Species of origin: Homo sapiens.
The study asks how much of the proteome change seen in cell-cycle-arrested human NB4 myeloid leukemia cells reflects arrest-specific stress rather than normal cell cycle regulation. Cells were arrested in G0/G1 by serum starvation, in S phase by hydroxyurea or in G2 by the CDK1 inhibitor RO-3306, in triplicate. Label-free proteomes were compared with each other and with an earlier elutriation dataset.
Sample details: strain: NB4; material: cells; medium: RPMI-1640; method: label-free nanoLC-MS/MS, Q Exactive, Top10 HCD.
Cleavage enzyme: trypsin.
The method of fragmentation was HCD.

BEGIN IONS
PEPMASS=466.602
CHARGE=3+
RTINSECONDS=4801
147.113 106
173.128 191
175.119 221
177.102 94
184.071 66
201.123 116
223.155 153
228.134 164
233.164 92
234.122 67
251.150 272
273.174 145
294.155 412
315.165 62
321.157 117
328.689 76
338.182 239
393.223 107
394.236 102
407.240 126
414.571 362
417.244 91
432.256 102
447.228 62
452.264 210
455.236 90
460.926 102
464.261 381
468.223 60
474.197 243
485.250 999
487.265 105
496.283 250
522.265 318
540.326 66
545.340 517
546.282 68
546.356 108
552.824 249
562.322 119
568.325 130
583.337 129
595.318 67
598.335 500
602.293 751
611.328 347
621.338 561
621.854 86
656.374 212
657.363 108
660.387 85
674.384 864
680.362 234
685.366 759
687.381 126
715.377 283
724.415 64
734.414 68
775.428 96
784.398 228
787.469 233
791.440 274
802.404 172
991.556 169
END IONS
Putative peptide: [Carbamyl]-LHLGFIEIREK (near certain, 99%)
Modifications: carbamylation on the N-terminus
Elemental formula: C64H104N18O17
Monoisotopic mass: 1396.7827 Da
Observed mass: 1396.784 Da
Order taken from the database: R9-E10
Fragment matches: y1 (147.113), y4^2 (273.174), b2 (294.155), y5-18^2 (328.689), y6^2 (394.236), b3 (407.240), y10^3 (414.571), y3 (432.256), precursor-17^3 (460.926), b4 (464.261), y8^2 (496.283), y4 (545.340), y9^2 (552.824), a5 (583.337), b5 (611.328), y5-18 (656.374), y5 (674.384), b6 (724.415), y6 (787.469), y8 (991.556)